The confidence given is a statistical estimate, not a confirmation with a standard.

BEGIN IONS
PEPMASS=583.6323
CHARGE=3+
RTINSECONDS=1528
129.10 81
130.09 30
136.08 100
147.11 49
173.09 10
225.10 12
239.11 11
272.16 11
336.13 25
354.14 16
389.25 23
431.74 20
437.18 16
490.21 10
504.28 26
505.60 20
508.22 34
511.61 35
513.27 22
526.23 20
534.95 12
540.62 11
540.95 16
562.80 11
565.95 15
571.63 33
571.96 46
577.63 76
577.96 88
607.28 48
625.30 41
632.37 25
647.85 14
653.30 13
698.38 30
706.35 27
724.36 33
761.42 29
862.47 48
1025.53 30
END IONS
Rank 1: ESHTAVVYTEKDNKK (0.99)
Elemental formula: C75H121N21O27 | Calculated mass: 1747.8741 Da | Bond coverage: 13 of 14 | Precursor neutral mass: 1747.875 Da | Order not shown by the fragments: N13-K14
Ions assigned:
147.11	y1
389.25	y3
504.28	y4
632.37	y5
761.42	y6
862.47	y7
431.74	y7²⁺
1025.53	y8
513.27	y8²⁺
562.80	y9²⁺
647.85	y11²⁺
698.38	y12²⁺
511.61	y13³⁺
540.62	y14³⁺
354.14	b3
526.23	b5
625.30	b6
724.36	b7
129.10	y1-H2O
130.09	y1-NH3
336.13	b3-H2O
437.18	b4-H2O
508.22	b5-H2O
607.28	b6-H2O
706.35	b7-H2O
577.63	p-H2O³⁺
173.09	int TA
225.10	int SH
239.11	int HT
272.16	int TAV
136.08	Imm-Y
540.95	y14³⁺ isotope
577.96	p-H2O³⁺ isotope

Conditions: Species in the dataset: Homo sapiens and Mus musculus. The proteins underwent trypsin digestion. The mass spectrometer was Q Exactive.